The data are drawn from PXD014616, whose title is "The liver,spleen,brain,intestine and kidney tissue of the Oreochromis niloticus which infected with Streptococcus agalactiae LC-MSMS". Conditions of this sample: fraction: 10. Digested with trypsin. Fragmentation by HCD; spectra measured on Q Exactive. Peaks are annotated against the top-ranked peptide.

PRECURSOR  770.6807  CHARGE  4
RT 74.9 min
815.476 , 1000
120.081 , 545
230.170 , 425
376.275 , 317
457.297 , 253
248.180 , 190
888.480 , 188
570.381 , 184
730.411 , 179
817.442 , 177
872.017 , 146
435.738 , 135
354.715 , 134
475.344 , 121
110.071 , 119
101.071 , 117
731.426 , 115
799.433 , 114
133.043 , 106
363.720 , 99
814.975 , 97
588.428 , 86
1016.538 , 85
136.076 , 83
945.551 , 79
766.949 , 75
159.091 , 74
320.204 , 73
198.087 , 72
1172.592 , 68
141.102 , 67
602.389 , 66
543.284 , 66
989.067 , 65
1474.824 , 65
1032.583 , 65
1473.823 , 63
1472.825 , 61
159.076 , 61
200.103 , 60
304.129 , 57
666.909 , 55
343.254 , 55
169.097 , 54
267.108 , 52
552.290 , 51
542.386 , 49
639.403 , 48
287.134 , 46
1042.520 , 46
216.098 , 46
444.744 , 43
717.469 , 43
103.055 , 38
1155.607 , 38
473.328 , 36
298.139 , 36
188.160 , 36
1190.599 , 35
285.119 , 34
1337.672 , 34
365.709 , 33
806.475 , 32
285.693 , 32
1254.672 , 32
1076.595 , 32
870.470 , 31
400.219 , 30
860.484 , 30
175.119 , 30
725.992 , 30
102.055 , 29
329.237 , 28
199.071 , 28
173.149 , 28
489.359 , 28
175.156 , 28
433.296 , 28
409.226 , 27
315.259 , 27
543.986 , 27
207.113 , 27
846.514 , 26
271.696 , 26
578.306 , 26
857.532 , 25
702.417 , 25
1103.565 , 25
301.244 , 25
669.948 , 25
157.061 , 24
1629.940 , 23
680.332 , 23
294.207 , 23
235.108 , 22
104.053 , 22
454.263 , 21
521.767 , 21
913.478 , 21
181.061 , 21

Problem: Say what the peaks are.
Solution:
* 376.275 = y(1) +K(+229.16)
* 475.344 = y(2) +V
* 588.428 = y(3) +L
* 717.469 = y(4) +E
* 846.514 = y(5) +E
* 602.389 = y(6)^2+ +K(+229.16)
* 666.909 = y(7)^2+ +E
* 731.426 = y(8)^2+ +E
* 766.949 = y(9)^2+ +A
* 1629.940 = y(10) +P
* 815.476 = y(10)^2+
* 543.986 = y(10)^3+
* 872.017 = y(11)^2+ +L
* 945.551 = y(12)^2+ +F
* 989.067 = y(13)^2+ +S
* 1032.583 = y(14)^2+ +S
* 343.254 = b(1) +(+229.16)-L
* 457.297 = b(2) +N
* 570.381 = b(3) +I
* 730.411 = b(4) +C(+57.02)
* 817.442 = b(5) +S
* 888.480 = b(6) +A
* 1016.538 = b(7) +Q
* 1103.565 = b(8) +S
* 1190.599 = b(9) +S
* 1337.672 = b(10) +F
* 806.475 = y(10)-H2O^2+
* 799.433 = b(5)-H2O
* 870.470 = b(6)-H2O
* 1172.592 = b(9)-H2O
* 315.259 = a(1)
* 542.386 = a(3)
* 702.417 = a(4)
* 860.484 = a(6)
* 141.102 = PA-CO internal
* 159.076 = SA internal
* 169.097 = PA internal
* 198.087 = QS-H2O internal
* 200.103 = AQ internal
* 207.113 = SF-CO internal
* 216.098 = QS internal
* 235.108 = SF internal
* 287.134 = SAQ internal
* 298.139 = PAE internal
* 913.478 = PAEEK(+229.16)E internal
* 101.071 = immonium Q
* 102.055 = immonium E
* 120.081 = immonium F
* 133.043 = immonium C(cam)
* 230.170 = whole tag

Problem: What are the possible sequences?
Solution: (+229.16)-LNIC(+57.02)SAQSSFLPAEEK(+229.16)EELVK(+229.16) 99%

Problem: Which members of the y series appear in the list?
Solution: y1, y2, y3, y4, y5, y6, y7, y8, y9, y10, y11, y12, y13 and y14.

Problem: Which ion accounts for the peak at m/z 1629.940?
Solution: For m/z 1629.940, the assignment is y(10): the last 10 residues (PAEEKEELVK), charge 1+.

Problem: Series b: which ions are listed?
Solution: b1, b2, b3, b4, b5, b6, b7, b8, b9 and b10.